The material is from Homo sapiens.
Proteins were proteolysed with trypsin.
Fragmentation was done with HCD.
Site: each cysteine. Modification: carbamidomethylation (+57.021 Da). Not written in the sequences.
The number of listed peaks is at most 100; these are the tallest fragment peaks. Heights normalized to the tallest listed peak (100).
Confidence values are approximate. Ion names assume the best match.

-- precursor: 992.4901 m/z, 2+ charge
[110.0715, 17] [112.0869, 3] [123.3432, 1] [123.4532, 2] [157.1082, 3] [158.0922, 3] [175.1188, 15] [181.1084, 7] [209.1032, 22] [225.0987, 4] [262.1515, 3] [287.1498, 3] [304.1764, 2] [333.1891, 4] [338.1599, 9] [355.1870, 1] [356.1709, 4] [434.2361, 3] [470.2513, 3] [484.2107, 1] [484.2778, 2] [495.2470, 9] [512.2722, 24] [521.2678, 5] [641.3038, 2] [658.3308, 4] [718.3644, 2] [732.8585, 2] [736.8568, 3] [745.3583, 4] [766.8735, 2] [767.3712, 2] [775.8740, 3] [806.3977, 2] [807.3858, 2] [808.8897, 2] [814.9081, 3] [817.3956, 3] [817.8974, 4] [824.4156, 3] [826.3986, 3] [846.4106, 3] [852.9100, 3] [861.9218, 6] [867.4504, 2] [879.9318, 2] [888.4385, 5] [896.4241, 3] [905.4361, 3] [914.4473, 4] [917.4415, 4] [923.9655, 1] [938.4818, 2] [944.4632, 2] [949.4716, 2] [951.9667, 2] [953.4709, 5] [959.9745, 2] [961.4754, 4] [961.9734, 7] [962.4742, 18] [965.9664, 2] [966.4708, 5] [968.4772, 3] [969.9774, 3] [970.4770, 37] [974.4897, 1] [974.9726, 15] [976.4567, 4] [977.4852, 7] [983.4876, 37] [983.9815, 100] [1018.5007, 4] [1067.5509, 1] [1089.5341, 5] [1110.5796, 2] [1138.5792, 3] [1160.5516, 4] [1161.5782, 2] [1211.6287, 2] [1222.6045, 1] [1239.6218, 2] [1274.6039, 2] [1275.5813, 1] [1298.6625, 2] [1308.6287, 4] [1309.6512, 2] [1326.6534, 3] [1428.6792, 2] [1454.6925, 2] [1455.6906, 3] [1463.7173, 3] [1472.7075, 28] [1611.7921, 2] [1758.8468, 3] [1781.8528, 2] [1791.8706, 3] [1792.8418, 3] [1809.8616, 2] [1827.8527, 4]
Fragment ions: immonium H at 110.0715, immonium R-NH3 at 112.0869, y(1)-H2O at 157.1082, y(1)-NH3 at 158.0922, y(1) at 175.1188, a(2) at 181.1084, b(2) at 209.1032, int SH at 225.0987, y(2) at 262.1515, int FR at 304.1764, y(3) at 333.1891, b(3)-H2O at 338.1599, b(3) at 356.1709, y(4) at 434.2361, a(4) at 484.2778, b(4)-NH3 at 495.2470, b(4) at 512.2722, y(5) at 521.2678, y(6)-NH3 at 641.3038, y(6) at 658.3308, y(15)^2+ at 736.8568, y(7) at 745.3583, b(15)-H2O^2+ at 766.8735, b(15)-NH3^2+ at 767.3712, b(15)^2+ at 775.8740, b(7)-H2O at 806.3977, b(7)-NH3 at 807.3858, y(16)^2+ at 814.9081, b(16)-H2O^2+ at 817.3956, b(16)-H2O^2+ M+1 at 817.8974, b(7) at 824.4156, b(16)^2+ at 826.3986, y(8) at 846.4106, b(17)-H2O^2+ at 852.9100, b(17)^2+ at 861.9218, y(17)-NH3^2+ at 879.9318, y(17)^2+ at 888.4385, b(18)-H2O^2+ at 896.4241, b(18)^2+ at 905.4361, y(9) at 917.4415, y(18)^2+ at 923.9655, b(9)-NH3 at 949.4716, parent-H2O^2+ at 983.4876, parent-NH3^2+ at 983.9815, y(10) at 1018.5007, y(11) at 1089.5341, a(11) at 1110.5796, b(11) at 1138.5792, y(12) at 1160.5516, a(12) at 1211.6287, b(12)-NH3 at 1222.6045, b(12) at 1239.6218, y(13) at 1274.6039, a(13) at 1298.6625, b(13)-H2O at 1308.6287, b(13) at 1326.6534, y(15)-H2O at 1454.6925, y(15)-NH3 at 1455.6906, b(14) at 1463.7173, y(15) at 1472.7075, y(16)-NH3 at 1611.7921, y(17)-NH3 at 1758.8468, b(18)-H2O at 1791.8706, b(18)-NH3 at 1792.8418, b(18) at 1809.8616
Rank 1: HAFRPTNAATATSHSTASR
P(correct): 0.99
PTMs: none
Calculated monoisotopic mass: 1982.9671 Da
Matched intensity: 73%
Bond coverage: 17 of 18
Protein: Pleckstrin homology domain-containing family A member 1 (PLEKHA1, Q9HB21)
Residues: 311-329
Protein's organism: Homo sapiens
Residues the ladder does not order: P5-T6